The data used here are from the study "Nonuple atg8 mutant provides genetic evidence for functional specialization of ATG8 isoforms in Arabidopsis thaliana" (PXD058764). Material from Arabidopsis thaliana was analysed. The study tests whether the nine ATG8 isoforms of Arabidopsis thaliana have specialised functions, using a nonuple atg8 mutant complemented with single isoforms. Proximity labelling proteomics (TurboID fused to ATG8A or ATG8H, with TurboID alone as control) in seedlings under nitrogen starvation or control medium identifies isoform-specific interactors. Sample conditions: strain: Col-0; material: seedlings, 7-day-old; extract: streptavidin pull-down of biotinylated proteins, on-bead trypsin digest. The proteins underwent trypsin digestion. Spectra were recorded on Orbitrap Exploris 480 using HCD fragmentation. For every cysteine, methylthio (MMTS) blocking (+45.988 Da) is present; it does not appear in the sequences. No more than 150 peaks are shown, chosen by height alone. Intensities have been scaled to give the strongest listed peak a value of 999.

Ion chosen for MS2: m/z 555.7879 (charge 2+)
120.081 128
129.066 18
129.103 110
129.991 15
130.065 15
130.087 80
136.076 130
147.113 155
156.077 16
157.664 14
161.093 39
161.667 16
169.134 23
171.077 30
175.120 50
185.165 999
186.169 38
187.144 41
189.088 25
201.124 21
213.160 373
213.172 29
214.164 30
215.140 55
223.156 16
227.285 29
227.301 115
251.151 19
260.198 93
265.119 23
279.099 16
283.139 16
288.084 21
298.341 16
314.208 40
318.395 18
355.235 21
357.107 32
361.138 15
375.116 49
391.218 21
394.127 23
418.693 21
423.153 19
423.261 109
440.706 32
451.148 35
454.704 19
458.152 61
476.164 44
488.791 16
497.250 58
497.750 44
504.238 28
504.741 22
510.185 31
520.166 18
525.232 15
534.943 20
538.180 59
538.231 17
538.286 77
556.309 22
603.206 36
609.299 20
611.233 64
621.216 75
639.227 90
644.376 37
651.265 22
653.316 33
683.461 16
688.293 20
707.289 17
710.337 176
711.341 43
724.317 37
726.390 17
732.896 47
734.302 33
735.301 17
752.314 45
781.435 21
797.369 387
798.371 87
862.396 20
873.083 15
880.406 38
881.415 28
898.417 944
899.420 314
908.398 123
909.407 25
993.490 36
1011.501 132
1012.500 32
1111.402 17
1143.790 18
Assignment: VLTSGDDYIK
ID confidence: 99%
Competing matches: none close
Modified residues: none | Elemental formula: C49H79N11O18 | Explained intensity: 72% | Backbone bonds with an ion: 9 of 9 | Precursor neutral mass: 1109.561 Da
Annotated peaks:
- 129.10: y1-H2O
- 130.09: y1-NH3
- 136.08: imm(Y)
- 147.11: y1
- 161.09: int(TS-CO)
- 171.08: int(TS-H2O)
- 185.17: a2
- 186.17: a2+i
- 187.14: int(LT-CO)
- 189.09: int(TS)
- 213.16: b2
- 214.16: b2+i
- 215.14: int(LT)
- 260.20: y2
- 279.10: int(DY)
- 288.08: int(GDD)
- 314.21: b3
- 361.14: int(TSGD)
- 375.12: int(SGDD)
- 394.13: int(DDY)
- 423.26: y3
- 440.71: y8-H2O²⁺
- 451.15: int(GDDY)
- 497.25: y9-H2O²⁺
- 497.75: y9-H2O²⁺+i
- 538.29: y4
- 653.32: y5
- 710.34: y6
- 711.34: y6+i
- 797.37: y7
- 798.37: y7+i
- 880.41: y8-H2O
- 881.42: y8-H2O+i
- 898.42: y8
- 899.42: y8+i
- 993.49: y9-H2O
- 1011.50: y9
- 1012.50: y9+i